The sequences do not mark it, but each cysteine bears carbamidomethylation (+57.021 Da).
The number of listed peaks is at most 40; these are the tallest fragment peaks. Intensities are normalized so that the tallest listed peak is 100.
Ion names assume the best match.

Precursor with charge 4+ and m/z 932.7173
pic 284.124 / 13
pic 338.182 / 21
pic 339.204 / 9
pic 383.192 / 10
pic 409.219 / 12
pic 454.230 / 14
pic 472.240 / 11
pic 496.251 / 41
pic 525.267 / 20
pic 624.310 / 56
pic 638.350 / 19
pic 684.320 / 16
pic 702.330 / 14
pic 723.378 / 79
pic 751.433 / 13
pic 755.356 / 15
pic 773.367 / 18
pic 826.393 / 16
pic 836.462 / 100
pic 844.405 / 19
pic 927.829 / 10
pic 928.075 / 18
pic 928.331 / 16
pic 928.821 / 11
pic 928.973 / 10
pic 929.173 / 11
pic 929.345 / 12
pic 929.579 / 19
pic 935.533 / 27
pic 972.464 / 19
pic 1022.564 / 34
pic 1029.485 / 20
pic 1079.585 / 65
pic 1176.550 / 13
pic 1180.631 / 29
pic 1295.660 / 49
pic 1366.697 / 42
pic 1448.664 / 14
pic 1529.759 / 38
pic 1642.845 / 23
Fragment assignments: 836.462 is y7+, 723.378 is y6+, 1079.585 is y10+, 624.310 is y5+, 1295.660 is y12+, 1366.697 is y13+, 496.251 is y4+, 1529.759 is y14+, 1022.564 is y9+, 1180.631 is y11+, 935.533 is y8+, 1642.845 is y15+, 338.182 is y2+, 1029.485 is b11+, 525.267 is PDAVAA internal, 844.405 is b9+, 972.464 is b10+, 773.367 is b8+, 684.320 is b7-H2O+, 826.393 is b9-H2O+, 755.356 is b8-H2O+, 702.330 is b7+, 1448.664 is b15+, 454.230 is b5-H2O+, 284.124 is PDA internal, 1176.550 is b12+, 409.219 is y3+, 472.240 is b5+, 383.192 is PDAV internal, 339.204 is b4-H2O+
Potential peptides:
#1 AATLDTEAAQGFANSPDAVAAILYADTGSVLVQSAYR: 99%
Formula: C163H255N43O57
Monoisotopic mass: 3726.8377 Da
Explained intensity: 86%
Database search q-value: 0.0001
From protein: Periplasmic binding protein of ABC transporter for natural amino acids (natB, Q55387)
Residues: 249-285
Observed mass: 3726.840 Da
Order not shown by the fragments: A1-D5, T6-E7, A13-S15, P16-I22, Y36-R37

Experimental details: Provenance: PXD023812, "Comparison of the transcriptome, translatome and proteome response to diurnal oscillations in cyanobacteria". Taxon: Synechocystis sp. PCC 6803 substr. GT-I. Digestion enzyme: trypsin. Peptides were fragmented with HCD and the spectra were recorded on Q Exactive HF.